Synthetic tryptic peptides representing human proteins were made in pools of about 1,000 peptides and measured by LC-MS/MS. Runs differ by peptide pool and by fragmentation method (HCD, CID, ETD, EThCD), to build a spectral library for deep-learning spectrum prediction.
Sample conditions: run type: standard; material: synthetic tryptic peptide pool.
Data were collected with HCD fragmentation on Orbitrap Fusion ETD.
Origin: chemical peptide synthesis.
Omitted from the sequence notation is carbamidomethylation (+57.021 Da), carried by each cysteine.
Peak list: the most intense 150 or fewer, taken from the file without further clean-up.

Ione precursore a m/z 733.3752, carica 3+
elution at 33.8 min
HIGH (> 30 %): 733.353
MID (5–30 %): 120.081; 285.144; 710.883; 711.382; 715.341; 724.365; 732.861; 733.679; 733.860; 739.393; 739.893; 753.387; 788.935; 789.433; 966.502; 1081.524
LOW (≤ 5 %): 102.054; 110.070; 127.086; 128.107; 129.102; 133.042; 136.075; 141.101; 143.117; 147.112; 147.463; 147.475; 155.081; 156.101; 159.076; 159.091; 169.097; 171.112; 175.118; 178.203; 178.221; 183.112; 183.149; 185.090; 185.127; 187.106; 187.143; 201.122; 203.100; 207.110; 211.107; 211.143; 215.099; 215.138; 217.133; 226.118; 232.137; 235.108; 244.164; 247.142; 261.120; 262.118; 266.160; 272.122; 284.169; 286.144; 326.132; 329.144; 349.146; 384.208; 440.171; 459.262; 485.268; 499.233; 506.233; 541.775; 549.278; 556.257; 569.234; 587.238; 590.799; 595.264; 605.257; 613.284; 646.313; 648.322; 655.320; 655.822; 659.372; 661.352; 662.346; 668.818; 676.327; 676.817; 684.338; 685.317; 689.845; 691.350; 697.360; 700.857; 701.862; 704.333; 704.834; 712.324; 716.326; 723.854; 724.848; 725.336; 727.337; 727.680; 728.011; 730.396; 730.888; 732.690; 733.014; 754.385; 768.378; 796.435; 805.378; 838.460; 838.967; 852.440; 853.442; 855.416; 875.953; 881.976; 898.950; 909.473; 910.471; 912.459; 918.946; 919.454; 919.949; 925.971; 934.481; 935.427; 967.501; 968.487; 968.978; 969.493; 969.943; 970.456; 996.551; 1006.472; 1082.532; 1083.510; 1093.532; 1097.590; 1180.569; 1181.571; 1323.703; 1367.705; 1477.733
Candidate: FNSSSVVGPPETSLHTVVQGR
Conf.: probable, 90%
Explained intensity: 25% | Neutral mass: 2197.104 Da | Residues whose order the peaks leave open: F1-N2, P10-E11, S13-L14, T16-V17, V18-Q19
Peak assignments:
102.054  imm. E
110.070  imm. H
120.081  imm. F
175.118  y1
232.137  y2
262.118  b2
349.146  b3
459.262  y4
605.257  b6-NH3
659.372  y6
662.346  y12++
701.862  y13-H2O++
704.333  b7-NH3
710.883  y13++
711.382  y13++ iso1
730.396  y14-H2O++
730.888  y14-NH3++
739.393  y14++
739.893  y14++ iso1
788.935  y15++
789.433  y15++ iso1
796.435  y7
838.460  y16++
838.967  y16++ iso1
881.976  y17++
968.978  y19++
969.493  y19++ iso1
996.551  y9
1083.510  b11-H2O
1097.590  y10
1323.703  y12
1477.733  y14